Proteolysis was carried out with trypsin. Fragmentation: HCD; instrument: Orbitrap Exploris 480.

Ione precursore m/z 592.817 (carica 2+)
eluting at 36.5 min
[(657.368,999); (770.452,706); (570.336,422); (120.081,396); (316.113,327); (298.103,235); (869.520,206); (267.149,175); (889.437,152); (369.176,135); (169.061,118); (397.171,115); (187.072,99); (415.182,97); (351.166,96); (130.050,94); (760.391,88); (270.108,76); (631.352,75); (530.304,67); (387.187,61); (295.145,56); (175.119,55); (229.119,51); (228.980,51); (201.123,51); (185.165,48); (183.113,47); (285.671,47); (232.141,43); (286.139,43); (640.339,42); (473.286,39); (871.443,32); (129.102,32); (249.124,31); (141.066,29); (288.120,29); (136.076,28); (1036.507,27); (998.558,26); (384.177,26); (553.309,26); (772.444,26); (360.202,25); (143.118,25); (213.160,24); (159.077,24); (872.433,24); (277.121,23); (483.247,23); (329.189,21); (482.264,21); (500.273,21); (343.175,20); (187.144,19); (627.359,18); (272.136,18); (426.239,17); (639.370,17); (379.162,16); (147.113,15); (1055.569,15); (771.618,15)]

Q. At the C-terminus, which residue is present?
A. R, that is, arginine.

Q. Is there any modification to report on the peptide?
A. None.

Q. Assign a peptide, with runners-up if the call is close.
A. {"EGEVLSPLQGR": 0.99}

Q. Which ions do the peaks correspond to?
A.
657.368	y(6)+
770.452	y(7)+
570.336	y(5)+
316.113	b(3)+
298.103	b(3)-H2O+
869.520	y(8)+
169.061	b(2)-H2O+
397.171	b(4)-H2O+
187.072	b(2)+
415.182	b(4)+
387.187	a(4)+
175.119	y(1)+
229.119	EV internal
201.123	LS internal
185.165	VL-CO internal
183.113	LS-H2O internal
285.671	y(5)++
232.141	y(2)+
286.139	GEV internal
640.339	y(6)-NH3+
473.286	y(4)+
288.120	a(3)+
998.558	y(9)+
553.309	y(5)-NH3+
360.202	y(3)+
213.160	VL internal
159.077	a(2)+
329.189	y(6)++
343.175	y(3)-NH3+
Probable co-eluting peptide: FFEETGAINR, 2+, precursor 592.29. Ions: b(2)+ 295.145, y(5)+ 530.304, y(6)+ 631.352, y(7)+ 760.391, y(8)+ 889.437, y(9)+ 1036.507